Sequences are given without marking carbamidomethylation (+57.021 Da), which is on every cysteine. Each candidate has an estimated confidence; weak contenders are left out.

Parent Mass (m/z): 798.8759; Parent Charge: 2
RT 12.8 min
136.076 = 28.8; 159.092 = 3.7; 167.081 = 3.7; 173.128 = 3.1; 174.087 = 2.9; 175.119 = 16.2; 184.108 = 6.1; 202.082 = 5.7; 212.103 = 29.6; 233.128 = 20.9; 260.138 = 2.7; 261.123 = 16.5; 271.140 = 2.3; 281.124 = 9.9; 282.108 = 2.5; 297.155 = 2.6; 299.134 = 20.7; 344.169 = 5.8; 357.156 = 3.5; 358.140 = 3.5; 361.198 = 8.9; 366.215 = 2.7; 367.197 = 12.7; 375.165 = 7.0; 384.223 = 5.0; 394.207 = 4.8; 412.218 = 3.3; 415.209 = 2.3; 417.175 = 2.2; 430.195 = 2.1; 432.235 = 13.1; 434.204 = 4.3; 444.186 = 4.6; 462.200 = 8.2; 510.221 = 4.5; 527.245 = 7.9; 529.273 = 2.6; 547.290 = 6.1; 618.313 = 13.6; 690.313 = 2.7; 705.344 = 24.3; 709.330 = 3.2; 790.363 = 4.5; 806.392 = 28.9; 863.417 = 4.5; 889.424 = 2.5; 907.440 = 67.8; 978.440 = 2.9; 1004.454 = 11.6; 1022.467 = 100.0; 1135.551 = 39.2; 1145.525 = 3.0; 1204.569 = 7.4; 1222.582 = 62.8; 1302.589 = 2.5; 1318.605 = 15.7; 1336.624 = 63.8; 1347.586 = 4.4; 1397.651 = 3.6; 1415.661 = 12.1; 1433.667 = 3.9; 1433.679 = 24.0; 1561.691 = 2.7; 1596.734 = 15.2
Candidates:
  YPNSLDTTSWAWR (99%)
PTMs: none
Monoisotopic mass: 1595.7369 Da
Mass error: +0.2 ppm
Intensity explained: 89%
Bonds covered: 12 of 12
Precursor neutral mass: 1595.737 Da
Order not fixed by the main ion series: none
Labelled peaks:
m/z 136.076: immonium Y
m/z 159.092: immonium W
m/z 174.087: internal-NS-28
m/z 175.119: y1
m/z 184.108: internal-PN-28
m/z 202.082: internal-NS
m/z 212.103: internal-PN
m/z 233.128: a2
m/z 261.123: b2
m/z 281.124: internal-PNS-18
m/z 299.134: internal-PNS
m/z 344.169: y2-17
m/z 357.156: b3-18
m/z 358.140: b3-17
m/z 361.198: y2
m/z 375.165: b3
m/z 412.218: internal-PNSL
m/z 415.209: y3-17
m/z 430.195: internal-NSLD
m/z 432.235: y3
m/z 434.204: a4
m/z 444.186: b4-18
m/z 462.200: b4
m/z 527.245: internal-PNSLD
m/z 618.313: y4
m/z 690.313: b6
m/z 705.344: y5
m/z 790.363: precursor-17^2+
m/z 806.392: y6
m/z 889.424: y7-18
m/z 907.440: y7
m/z 1004.454: y8-18
m/z 1022.467: y8
m/z 1135.551: y9
m/z 1204.569: y10-18
m/z 1222.582: y10
m/z 1318.605: y11-18
m/z 1336.624: y11
m/z 1415.661: y12-18
m/z 1433.679: y12
m/z 1596.734: precursor

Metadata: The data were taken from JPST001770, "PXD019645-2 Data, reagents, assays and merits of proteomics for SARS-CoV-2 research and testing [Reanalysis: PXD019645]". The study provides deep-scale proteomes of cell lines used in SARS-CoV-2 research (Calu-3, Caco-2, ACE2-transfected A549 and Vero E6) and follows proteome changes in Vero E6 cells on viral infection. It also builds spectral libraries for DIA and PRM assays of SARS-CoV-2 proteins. Peptides were produced with trypsin as the protease. Mass spectrometer: Orbitrap Fusion Lumos.